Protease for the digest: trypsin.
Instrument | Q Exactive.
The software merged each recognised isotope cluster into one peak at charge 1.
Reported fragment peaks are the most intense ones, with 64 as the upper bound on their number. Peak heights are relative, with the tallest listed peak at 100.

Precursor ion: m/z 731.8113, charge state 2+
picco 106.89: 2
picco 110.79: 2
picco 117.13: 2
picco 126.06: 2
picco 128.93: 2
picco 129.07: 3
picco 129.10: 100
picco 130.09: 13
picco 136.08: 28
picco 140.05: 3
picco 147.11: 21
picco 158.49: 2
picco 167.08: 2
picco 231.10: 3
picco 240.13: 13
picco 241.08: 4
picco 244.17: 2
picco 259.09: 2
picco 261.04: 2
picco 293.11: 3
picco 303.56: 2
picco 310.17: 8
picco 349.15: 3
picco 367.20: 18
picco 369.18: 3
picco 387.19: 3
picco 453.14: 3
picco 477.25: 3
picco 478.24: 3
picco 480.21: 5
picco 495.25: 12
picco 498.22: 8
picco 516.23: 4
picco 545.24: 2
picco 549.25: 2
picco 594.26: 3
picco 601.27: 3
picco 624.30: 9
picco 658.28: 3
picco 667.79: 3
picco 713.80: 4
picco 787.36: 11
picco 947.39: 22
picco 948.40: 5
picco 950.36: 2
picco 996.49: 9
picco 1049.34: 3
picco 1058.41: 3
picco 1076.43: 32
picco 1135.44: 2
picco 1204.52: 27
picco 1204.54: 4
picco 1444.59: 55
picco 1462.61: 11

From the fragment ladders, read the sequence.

Precursor m/z 731.8113 at 2+ works out to 1461.608 Da neutral mass.

Take water plus a proton (19.018) as the start and read the y series from the C-terminus:
y1 147.11: +128.09 = K
y2 310.17: +163.06 = Y
y3 367.20: +57.03 = G
y4 495.25: +128.05 = Q
y5 624.30: +129.05 = E
y6 787.36: +163.06 = Y
y7 947.39: +160.03 = C(+57.02)
y8 1076.43: +129.04 = E
y9 1204.52: +128.09 = K
From the last y ion to the whole peptide (MH+): 258.10 = a mass that would fit E + E

The b series is read from the N-terminus and starts from a proton (1.007):
b2 259.09: +258.08 = a mass that would fit E + E
b3 387.19: +128.10 = K
b4 516.23: +129.04 = E

These steps get as far as [gap 258.08]KEC(cam)YEQGYK, leaving the gaps open.

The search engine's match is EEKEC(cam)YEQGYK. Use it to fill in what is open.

Gap 258.08 -> EE (258.085)
Its calculated mass is 1461.608 Da, and the precursor gives 1461.608.

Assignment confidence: almost certain, 99%
Explained peaks: y(1)-H2O at 129.10 | y(8) at 1076.43 | imm. Y at 136.08 | y(9) at 1204.52 | y(7) at 947.39 | y(1) at 147.11 | y(3) at 367.20 | y(1)-NH3 at 130.09 | y(4) at 495.25 | precursor at 1462.61 | y(6) at 787.36 | y(5) at 624.30 | y(2) at 310.17 | b(4)-H2O at 498.22 | b(2)-H2O at 241.08 | b(4) at 516.23 | a(2) at 231.10 | internal-EC(cam)Y at 453.14 | y(10)-H2O^2 at 658.28 | internal-QGY at 349.15 | b(3) at 387.19 | internal-YE at 293.11 | y(9)-NH3^2 at 594.26 | y(4)-H2O at 477.25 | b(3)-H2O at 369.18 | b(7)-H2O at 950.36 | b(9)-H2O at 1135.44 | b(2) at 259.09